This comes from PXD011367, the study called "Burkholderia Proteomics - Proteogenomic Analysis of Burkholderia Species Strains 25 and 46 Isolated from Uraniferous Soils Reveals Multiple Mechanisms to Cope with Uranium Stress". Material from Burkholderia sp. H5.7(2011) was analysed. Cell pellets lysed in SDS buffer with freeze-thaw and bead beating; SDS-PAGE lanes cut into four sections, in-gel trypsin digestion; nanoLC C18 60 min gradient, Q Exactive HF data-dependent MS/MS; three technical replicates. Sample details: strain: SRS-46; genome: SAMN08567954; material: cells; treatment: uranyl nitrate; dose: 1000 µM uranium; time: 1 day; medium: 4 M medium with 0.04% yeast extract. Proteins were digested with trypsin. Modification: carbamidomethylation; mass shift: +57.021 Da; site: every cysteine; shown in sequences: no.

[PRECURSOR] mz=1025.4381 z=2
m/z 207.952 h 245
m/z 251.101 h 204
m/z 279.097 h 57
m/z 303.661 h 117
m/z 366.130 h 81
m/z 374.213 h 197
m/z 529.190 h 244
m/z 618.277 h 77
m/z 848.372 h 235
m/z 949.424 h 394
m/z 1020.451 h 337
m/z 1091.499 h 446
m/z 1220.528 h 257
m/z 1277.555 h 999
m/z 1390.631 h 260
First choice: YSYDMLGEAATTEEDAQR
Chance of being right: 99%
Elemental formula: C85H128N22O35S
Calculated monoisotopic mass: 2048.8633 Da
Precursor error: -0.8 ppm
Intensity explained: 91%
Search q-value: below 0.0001
Measured neutral mass: 2048.862 Da
Explained peaks:
374.213: y3
618.277: y5
848.372: y7
949.424: y8
1020.451: y9
1091.499: y10
1220.528: y11
1277.555: y12
1390.631: y13
251.101: b2
529.190: b4
279.097: internal-YD
366.130: internal-SYD